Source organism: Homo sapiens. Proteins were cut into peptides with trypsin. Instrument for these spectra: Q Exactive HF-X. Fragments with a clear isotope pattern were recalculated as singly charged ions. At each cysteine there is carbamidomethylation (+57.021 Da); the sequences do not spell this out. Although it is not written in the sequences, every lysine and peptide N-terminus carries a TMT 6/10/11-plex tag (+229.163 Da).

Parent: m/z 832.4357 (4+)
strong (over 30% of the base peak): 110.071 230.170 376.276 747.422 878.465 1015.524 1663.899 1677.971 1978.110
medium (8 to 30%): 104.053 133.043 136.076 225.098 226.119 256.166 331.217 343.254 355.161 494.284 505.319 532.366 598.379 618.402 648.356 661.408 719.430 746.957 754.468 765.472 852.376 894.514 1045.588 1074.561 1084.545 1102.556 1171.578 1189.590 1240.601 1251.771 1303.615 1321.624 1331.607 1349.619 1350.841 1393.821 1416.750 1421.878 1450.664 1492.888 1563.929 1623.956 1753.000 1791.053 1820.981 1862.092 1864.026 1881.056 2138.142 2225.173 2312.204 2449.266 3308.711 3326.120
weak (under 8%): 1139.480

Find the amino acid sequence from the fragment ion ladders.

Precursor (4+) at m/z 832.4357: neutral mass 3325.714 Da.

The y-ion series, read from the C-terminus, with a start of 19.018 (water plus a proton):
y1 376.276: +357.258 = K(+229.16)
y2 505.319: +129.043 = E
y3 618.402: +113.083 = L/I
y4 765.472: +147.070 = F
y5 894.514: +129.042 = E
y6 1251.771: +357.257 = K(+229.16)
y7 1350.841: +99.070 = V
y8 1421.878: +71.037 = A
y10 1623.956: +202.078 = a gap that fits A + M, or D + S, or T + T (order open)
y11 1753.000: +129.044 = E
y12 1881.056: +128.056 = Q
y13 1978.110: +97.054 = P
y14 2138.142: +160.032 = C(+57.02)
y15 2225.173: +87.031 = S
y16 2312.204: +87.031 = S
y17 2449.266: +137.062 = H
From: last y ion; to: whole peptide (MH+); difference: 877.45 = an unresolved gap

In the b series, reading runs from the N-terminus and begins at a proton (1.007):
b1 331.217: +330.210 = T with the terminal +229.16
b2 494.284: +163.067 = Y
b4 648.356: +154.072 = a gap that fits G + P (order open)
b5 747.422: +99.066 = V
b6 878.465: +131.043 = M
b7 1015.524: +137.059 = H
b8 1102.556: +87.032 = S
b9 1189.590: +87.034 = S
b10 1349.619: +160.029 = C(+57.02)

Reading, N- to C-terminus: TY{154.072}VMHSSCPQE{202.078}AVKEFLEK (unresolved stretches are given as masses). Each L may be isoleucine.

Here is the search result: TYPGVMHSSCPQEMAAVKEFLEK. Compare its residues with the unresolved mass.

Gap 154.072 -> PG (154.074)
Gap 202.078 -> MA (202.078)
Whole peptide: calculated 3325.712 Da, measured 3325.714.

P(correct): 99%
Fragment assignments: 104.053 is Imm-M, 110.071 is Imm-H, 133.043 is Imm-C(cam), 136.076 is Imm-Y, 225.098 is HS internal, 226.119 is PQ internal, 230.170 is intact tag, 331.217 is b1, 355.161 is PQE internal, 376.276 is y1, 494.284 is b2, 505.319 is y2, 618.402 is y3, 648.356 is b4, 719.430 is a5, 746.957 is y9^2, 747.422 is b5, 765.472 is y4, 878.465 is b6, 894.514 is y5, 1015.524 is b7, 1074.561 is a8, 1084.545 is b8-H2O, 1102.556 is b8, 1171.578 is b9-H2O, 1189.590 is b9, 1251.771 is y6, 1321.624 is a10, 1331.607 is b10-H2O, 1349.619 is b10, 1350.841 is y7, 1421.878 is y8, 1623.956 is y10, 1753.000 is y11, 1864.026 is y12-NH3, 1881.056 is y12, 1978.110 is y13, 2138.142 is y14, 2225.173 is y15, 2312.204 is y16, 2449.266 is y17